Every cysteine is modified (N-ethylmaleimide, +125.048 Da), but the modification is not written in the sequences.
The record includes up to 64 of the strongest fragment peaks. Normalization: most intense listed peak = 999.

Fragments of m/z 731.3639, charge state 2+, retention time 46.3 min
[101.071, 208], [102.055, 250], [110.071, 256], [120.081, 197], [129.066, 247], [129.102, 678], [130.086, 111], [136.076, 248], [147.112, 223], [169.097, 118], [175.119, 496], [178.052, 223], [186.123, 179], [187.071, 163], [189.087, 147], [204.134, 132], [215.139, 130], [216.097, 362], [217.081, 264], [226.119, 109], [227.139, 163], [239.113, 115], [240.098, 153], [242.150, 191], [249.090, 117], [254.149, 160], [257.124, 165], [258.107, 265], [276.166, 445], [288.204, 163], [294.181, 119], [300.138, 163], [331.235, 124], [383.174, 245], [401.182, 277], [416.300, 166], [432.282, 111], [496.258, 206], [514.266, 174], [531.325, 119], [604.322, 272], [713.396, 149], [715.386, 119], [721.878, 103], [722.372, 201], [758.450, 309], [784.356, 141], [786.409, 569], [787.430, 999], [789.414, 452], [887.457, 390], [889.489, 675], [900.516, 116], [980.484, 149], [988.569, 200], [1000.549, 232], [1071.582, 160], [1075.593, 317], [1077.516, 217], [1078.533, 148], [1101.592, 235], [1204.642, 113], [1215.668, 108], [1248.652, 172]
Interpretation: SESSGNLPSIVDTR (90%)
Precursor error: +1.7 ppm; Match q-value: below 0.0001; Order not fixed by the main ion series: S1-E2, G5-N6, P8-D12
Ion assignments: y1 +R = 175.119; y2 +T = 276.166; y7 = 787.430; y8 +L = 900.516; y10 +GN = 1071.582; b2 +SE = 217.081; a2 = 189.087; imm(E) = 102.055

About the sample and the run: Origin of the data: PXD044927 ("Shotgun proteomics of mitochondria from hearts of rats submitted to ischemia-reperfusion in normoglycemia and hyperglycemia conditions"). The sample material stems from Rattus norvegicus. The sample: material: cardiac mitochondria; treatment: ex vivo ischemia-reperfusion; medium: hyperglycemic Krebs-Henseleit buffer. The proteins had been digested by trypsin. Which instrument? Q Exactive HF.